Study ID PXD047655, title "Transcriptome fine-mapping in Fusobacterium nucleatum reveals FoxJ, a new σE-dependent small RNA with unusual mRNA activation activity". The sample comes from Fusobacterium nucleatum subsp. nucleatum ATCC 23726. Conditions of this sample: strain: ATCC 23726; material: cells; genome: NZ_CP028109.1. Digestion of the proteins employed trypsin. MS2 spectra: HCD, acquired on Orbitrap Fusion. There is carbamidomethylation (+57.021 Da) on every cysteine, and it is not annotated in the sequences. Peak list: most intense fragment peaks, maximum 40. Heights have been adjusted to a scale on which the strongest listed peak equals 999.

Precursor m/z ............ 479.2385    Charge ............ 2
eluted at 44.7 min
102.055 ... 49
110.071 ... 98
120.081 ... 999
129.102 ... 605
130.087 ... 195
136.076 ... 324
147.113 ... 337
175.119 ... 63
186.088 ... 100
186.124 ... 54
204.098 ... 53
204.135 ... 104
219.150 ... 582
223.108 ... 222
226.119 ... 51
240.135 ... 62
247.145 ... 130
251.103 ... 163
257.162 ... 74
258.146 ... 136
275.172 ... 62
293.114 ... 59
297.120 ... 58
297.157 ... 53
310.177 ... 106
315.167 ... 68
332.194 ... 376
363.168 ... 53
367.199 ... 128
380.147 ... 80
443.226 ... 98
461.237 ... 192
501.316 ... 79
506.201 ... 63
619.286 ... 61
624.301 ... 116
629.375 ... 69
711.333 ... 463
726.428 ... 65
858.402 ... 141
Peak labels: y1 +K 147.113, y2 +Q 275.172, y3 +G 332.194, y4 +E 461.237, y5 +Y 624.301, y6 +S 711.333, y7 +F 858.402, b2 +VF 247.145, y1-H2O 129.102, y1-NH3 130.087, y2-H2O 257.162, y2-NH3 258.146, y3-NH3 315.167, y4-H2O 443.226, a2 219.150, int. GQ 186.088, int. SY-CO 223.108, int. SY 251.103, int. YE 293.114, int. SYE 380.147, Imm-E 102.055, Imm-F 120.081, Imm-Y 136.076
Sequences that fit:
  VFSYEGQK [very strong, 99%]
Mods: none; Formula: C44H64N10O14; Theoretical neutral mass: 956.4603 Da; Mass error: +2.2 ppm; Cleavages seen: 7 of 7; Neutral mass: 956.462 Da